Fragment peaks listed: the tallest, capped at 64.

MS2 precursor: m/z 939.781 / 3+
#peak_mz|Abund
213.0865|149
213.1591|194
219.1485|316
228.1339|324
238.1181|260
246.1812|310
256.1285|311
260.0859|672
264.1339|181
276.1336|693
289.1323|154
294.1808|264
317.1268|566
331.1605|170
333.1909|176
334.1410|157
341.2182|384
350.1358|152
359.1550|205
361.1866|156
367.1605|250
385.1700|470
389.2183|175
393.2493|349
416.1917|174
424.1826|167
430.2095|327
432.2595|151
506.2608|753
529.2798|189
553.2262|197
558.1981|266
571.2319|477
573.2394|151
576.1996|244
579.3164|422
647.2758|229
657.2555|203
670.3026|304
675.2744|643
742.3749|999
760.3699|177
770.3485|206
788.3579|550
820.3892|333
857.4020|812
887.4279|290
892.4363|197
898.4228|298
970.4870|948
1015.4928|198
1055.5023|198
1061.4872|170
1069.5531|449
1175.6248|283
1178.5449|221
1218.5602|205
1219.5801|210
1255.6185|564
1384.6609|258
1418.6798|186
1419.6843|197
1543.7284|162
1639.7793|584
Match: SGDVC(cam)GVLVQYPGTEGEVLDYGEFVK, 99%
Chemical formula: C125H189N29O43S | Intensity explained: 65% | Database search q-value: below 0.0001 | Order not fixed by the main ion series: S1-D3, C5-V7, P12-T14, G16-E17, G22-E23, V25-K26
Peak annotations: 742.3749 -> y6, 970.4870 -> y8, 857.4020 -> y7, 260.0859 -> b3, 675.2744 -> b7, 1639.7793 -> y15, 317.1268 -> VC(cam)G internal, 1255.6185 -> y11, 788.3579 -> b8, 571.2319 -> PGTEGE internal, 385.1700 -> PGTE internal, 1069.5531 -> y9, 579.3164 -> y5, 341.2182 -> LVQ internal, 393.2493 -> y3, 820.3892 -> y15^2+, 430.2095 -> C(cam)GVL internal, 228.1339 -> VQ internal, 256.1285 -> PGT internal, 246.1812 -> y2, 887.4279 -> b9, 558.1981 -> b6-H2O, 238.1181 -> PGT-H2O internal, 1384.6609 -> y12, 647.2758 -> a7, 1178.5449 -> b11, 770.3485 -> b8-H2O, 359.1550 -> b4, 1015.4928 -> b10, 213.1591 -> VL internal, 416.1917 -> VC(cam)GV internal, 331.1605 -> a4, 334.1410 -> GEF internal, 350.1358 -> YGE internal

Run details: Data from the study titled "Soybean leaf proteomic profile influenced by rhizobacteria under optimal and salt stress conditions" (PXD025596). Source organism: Glycine max. The sample: material: leaf; setting: growth chamber, vermiculite; time: 28 days after planting. Protease: trypsin. MS/MS acquired on Q Exactive HF.